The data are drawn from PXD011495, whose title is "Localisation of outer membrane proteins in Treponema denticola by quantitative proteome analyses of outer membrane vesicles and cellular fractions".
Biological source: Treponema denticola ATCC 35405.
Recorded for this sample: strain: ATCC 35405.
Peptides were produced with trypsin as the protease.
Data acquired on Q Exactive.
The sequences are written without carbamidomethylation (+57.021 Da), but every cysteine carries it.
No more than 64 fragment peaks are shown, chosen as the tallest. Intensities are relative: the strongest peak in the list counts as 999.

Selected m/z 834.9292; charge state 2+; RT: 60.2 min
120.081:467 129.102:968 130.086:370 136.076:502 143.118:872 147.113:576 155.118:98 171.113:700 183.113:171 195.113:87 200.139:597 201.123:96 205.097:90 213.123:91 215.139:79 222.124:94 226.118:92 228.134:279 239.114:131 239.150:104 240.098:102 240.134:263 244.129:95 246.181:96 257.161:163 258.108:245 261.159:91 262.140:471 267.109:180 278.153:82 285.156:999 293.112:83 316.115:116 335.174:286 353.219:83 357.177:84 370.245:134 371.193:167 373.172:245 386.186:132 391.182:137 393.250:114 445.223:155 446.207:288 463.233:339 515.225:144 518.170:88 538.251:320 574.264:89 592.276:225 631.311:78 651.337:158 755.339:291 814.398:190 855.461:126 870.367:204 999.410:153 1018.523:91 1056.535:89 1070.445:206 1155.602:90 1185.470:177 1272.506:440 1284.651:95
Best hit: KQELQEVYLFEDK, likely / KQLEQEVYLFEDK, long shot
Peak assignments (best match): 147.11 y1, 262.14 y2, 391.18 y3, 538.25 y4, 651.34 y5, 814.40 y6, 257.16 b2, 855.46 b7, 1018.52 b8, 129.10 y1-H2O, 130.09 y1-NH3, 244.13 y2-H2O, 373.17 y3-H2O, 239.15 b2-H2O, 240.13 b2-NH3, 357.18 int. QEV, 371.19 int. QEL, 120.08 imm. F, 136.08 imm. Y
Probable second peptide in the scan: GLNISDAEDYEQGMK, 2+, precursor 835.37. Ions: 171.11 b2, 278.15 y2, 285.16 b3, 335.17 y3, 463.23 y4, 592.28 y5, 755.34 y6, 870.37 y7, 999.41 y8, 1070.45 y9, 1185.47 y10, 1272.51 y11